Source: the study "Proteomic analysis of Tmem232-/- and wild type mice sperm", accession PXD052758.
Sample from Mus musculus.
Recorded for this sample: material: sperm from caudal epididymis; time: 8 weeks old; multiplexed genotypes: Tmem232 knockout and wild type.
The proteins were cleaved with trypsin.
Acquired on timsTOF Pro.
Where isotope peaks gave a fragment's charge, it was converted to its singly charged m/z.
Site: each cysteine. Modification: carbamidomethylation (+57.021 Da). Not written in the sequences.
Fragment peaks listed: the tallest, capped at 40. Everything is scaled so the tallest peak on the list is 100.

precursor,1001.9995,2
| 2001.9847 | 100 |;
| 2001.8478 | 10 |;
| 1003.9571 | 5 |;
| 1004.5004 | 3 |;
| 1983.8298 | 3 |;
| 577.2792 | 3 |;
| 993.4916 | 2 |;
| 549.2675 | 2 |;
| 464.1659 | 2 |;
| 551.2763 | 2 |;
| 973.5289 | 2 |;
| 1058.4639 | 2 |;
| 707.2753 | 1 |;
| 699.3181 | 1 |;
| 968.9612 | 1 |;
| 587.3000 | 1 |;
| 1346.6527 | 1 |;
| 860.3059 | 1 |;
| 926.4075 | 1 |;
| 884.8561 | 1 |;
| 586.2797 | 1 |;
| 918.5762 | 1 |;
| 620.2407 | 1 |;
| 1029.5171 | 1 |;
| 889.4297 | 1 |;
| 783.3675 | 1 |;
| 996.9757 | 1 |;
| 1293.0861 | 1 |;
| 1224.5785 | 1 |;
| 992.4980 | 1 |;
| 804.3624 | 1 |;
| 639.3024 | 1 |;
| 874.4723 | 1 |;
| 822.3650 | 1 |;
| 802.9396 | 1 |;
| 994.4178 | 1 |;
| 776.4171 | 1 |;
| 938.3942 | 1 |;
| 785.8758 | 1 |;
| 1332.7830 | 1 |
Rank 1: ELQNTAASEGQVVVLECR
Match confidence: 60%
Could also be: other (40%)
Observed mass: 2001.984 Da
Identified fragments: 577.2792 [y4], 874.4723 [y7 +VVV], 1346.6527 [y12], 586.2797 [b5], 639.3024 [b6-H2O], 926.4075 [b9-H2O], 993.4916 [parent-NH3++]